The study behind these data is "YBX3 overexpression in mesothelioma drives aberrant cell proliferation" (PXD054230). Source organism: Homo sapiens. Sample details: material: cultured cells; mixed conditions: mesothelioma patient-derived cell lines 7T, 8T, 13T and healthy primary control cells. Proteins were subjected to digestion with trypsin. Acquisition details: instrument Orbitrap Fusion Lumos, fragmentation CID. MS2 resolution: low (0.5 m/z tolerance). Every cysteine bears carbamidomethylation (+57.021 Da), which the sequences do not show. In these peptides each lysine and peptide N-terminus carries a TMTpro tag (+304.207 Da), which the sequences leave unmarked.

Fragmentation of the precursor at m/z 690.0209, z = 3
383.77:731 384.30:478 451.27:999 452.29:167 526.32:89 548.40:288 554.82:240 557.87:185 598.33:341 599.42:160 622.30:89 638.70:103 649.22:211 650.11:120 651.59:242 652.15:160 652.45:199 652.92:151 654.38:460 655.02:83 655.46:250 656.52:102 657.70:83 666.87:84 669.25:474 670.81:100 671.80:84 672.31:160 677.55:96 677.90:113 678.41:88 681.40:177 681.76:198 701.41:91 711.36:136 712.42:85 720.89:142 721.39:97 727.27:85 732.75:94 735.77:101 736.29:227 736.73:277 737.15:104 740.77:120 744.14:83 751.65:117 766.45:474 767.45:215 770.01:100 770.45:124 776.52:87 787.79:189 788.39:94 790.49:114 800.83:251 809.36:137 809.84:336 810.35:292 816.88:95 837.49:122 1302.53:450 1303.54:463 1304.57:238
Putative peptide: MAFPCFDEPAFK
Estimated confidence: near certain
Could also be: none found
Modifications: only the fixed ones | Matched intensity: 43% | Cleavages seen: 6 of 11 | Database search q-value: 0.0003 | Protein match: Endoplasmic reticulum aminopeptidase 1 (ERAP1, Q9NZ08) | Measured neutral mass: 2067.041 Da | Stretches of unproven order: A2-F3, P4-E8
Ion assignments: 451.27 y1; 598.33 y2; 669.25 y3; 766.45 y4; 383.77 y4++; 816.88 y11++; 654.38 b3; 1302.53 b8; 736.29 b10++; 809.84 b11++; 452.29 y1 iso1; 599.42 y2 iso1; 767.45 y4 iso1; 1303.54 b8 iso1